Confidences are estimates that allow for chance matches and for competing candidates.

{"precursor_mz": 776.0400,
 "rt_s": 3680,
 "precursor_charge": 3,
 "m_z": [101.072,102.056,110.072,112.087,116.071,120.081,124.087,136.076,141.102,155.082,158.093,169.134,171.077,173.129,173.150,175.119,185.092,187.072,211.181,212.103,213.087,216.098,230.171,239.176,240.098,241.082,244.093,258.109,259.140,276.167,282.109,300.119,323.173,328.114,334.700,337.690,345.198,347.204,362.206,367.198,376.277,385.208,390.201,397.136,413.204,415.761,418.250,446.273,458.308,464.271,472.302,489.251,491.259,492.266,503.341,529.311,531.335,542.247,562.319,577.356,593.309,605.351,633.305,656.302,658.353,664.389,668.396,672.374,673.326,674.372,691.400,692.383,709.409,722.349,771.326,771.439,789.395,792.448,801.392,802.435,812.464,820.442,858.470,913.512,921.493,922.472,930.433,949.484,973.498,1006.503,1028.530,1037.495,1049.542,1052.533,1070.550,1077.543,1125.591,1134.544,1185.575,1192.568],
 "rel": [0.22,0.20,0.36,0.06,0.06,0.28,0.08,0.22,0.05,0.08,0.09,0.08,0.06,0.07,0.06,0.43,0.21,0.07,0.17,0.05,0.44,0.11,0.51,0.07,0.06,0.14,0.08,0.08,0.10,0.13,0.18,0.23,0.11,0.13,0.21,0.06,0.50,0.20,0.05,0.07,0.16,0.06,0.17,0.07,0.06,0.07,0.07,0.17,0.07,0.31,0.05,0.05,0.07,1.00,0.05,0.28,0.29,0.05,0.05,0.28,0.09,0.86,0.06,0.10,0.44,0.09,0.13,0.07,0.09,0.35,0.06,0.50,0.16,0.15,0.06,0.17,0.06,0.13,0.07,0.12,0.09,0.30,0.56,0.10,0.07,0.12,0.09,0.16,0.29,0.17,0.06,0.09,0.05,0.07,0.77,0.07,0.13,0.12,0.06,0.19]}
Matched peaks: 101.072 immonium Q, 102.056 immonium E, 112.087 immonium R-NH3, 120.081 immonium F, 158.093 y1-NH3, 175.119 y1, 230.171 cleaved tag, 240.098 int(EGA-H2O), 244.093 int(GAD), 258.109 int(EGA), 259.140 y2-NH3, 276.167 y2, 282.109 int(PDS-H2O), 300.119 int(PDS), 328.114 int(DPD), 345.198 b1, 347.204 y3, 413.204 int(PDSI), 446.273 y4, 464.271 a2, 492.266 b2, 529.311 y5-CH4SO, 542.247 int(PDSIE), 577.356 a3, 593.309 y5, 605.351 b3, 658.353 y6-CH4SO, 664.389 a4, 674.372 b4-H2O, 692.383 b4, 722.349 y6, 771.439 y7-CH4SO, 792.448 a5, 802.435 b5-H2O, 820.442 b5, 858.470 y8-CH4SO, 921.493 a6, 922.472 y8, 949.484 b6, 973.498 y9-CH4SO, 1006.503 b7, 1037.495 y9, 1049.542 a8, 1070.550 y10-CH4SO, 1077.543 b8, 1134.544 y10, 1185.575 y11-CH4SO, 1192.568 b9
Peptide candidates:
1. [TMT6plex]-DFLSQEGADPDSIEM[Oxidation]VATR, 90%
PTMs: a TMT 6/10/11-plex tag on the N-terminus and oxidation on M15 | Calculated monoisotopic mass: 2325.0997 Da | Precursor error: -0.7 ppm | Protein: Laminin subunit beta-2 (Lamb2, Q61292) | Residues: 1522-1540 | Organism: Mus musculus | Residues the ladder does not order: S12-I13

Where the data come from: Sample: Mus musculus. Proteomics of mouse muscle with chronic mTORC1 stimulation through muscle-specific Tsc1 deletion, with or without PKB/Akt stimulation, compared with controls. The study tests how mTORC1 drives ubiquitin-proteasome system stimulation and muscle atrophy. Experimental condition: material: skeletal muscle. The proteins had been digested by trypsin. Spectra were acquired on Q Exactive HF.